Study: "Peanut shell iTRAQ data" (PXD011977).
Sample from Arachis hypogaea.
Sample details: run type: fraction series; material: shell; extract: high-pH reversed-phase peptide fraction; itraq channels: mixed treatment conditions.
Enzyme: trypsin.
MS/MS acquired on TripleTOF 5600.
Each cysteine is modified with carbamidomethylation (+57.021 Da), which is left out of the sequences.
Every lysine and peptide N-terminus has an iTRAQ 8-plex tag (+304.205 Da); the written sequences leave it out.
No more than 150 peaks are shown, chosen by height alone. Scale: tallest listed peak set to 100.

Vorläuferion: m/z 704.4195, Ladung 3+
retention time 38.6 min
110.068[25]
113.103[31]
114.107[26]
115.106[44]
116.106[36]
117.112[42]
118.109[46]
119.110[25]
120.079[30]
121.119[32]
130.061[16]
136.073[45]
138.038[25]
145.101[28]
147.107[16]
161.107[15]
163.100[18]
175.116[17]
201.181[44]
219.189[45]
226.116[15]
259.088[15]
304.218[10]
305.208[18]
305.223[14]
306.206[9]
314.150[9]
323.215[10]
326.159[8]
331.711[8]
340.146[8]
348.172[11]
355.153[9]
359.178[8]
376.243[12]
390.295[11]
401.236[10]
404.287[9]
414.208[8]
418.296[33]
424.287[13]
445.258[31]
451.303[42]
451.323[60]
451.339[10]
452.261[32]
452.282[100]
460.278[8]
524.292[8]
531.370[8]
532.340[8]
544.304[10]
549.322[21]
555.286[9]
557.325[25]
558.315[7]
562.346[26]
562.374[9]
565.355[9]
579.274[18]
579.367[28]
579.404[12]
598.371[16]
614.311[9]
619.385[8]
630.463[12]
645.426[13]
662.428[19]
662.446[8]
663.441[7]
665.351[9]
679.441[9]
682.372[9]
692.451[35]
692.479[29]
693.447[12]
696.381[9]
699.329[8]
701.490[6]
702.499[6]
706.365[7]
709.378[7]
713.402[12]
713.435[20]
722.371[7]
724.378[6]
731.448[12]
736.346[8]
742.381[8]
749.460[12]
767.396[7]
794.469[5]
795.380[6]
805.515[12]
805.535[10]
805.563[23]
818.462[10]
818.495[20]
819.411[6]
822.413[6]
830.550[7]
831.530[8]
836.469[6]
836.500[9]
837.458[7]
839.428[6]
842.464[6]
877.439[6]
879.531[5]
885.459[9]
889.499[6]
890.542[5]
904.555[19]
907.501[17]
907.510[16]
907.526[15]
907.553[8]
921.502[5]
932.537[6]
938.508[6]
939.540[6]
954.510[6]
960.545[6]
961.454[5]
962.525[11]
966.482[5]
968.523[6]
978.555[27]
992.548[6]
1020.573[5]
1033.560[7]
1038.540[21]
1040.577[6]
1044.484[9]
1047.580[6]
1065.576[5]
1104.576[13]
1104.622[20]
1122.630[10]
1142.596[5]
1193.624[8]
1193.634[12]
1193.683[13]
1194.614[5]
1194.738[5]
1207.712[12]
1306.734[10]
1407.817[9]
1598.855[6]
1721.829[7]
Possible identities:
1) FPLSSAASGALIIQK (confidence 0.99)
PTMs: only the fixed ones; Chemical formula: C83[13C]14H163N23[15N]2O26; Calculated mass: 2110.2611 Da
Fragment assignments:
- tag reporter, 113.103
- tag reporter, 114.107
- tag reporter, 115.106
- tag reporter, 116.106
- tag reporter, 117.112
- tag reporter, 118.109
- tag reporter, 119.110
- tag reporter, 121.119
- a1, 424.287
- y5-NH3^2+, 451.303
- y1, 451.323
- b1, 452.282
- y2-NH3, 562.346
- y2, 579.367
- b3, 662.428
- y3, 692.451
- b4-H2O, 731.448
- b4, 749.460
- y4, 805.535
- b5-H2O, 818.462
- b5, 836.469
- a6, 879.531
- b6-H2O, 889.499
- b6, 907.526
- b7-H2O, 960.545
- b7, 978.555
- b8-H2O, 1047.580
- b8, 1065.576
- b9-H2O, 1104.622
- b9, 1122.630
- b10, 1193.634
- b11, 1306.734